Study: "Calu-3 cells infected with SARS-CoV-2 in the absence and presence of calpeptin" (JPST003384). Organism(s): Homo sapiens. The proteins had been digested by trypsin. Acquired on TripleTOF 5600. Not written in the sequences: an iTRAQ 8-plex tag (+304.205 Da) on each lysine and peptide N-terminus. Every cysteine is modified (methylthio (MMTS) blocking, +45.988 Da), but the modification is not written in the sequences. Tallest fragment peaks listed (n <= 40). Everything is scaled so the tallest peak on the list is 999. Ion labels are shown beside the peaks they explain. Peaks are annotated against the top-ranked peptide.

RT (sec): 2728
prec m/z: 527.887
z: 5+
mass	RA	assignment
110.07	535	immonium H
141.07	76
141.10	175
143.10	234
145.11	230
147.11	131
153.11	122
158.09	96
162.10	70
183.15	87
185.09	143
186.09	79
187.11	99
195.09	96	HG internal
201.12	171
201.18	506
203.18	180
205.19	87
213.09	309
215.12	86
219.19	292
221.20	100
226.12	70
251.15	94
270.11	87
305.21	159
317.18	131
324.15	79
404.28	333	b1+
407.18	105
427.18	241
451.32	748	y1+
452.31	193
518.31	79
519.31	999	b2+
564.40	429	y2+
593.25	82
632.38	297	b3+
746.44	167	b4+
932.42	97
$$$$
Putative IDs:
  VDINAPDVDVHGPDWHLK: 90%
Mods: only the fixed ones
Chemical formula: C105[13C]14H183N31[15N]2O34
Calculated monoisotopic mass: 2634.4016 Da
Share of listed intensity explained: 43%
Cleavages seen: 6 of 17
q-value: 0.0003
From protein: Neuroblast differentiation-associated protein AHNAK (AHNAK, Q09666)
Residues: 3584-3601
Observed mass: 2634.399 Da
Order not shown by the fragments: A5-H16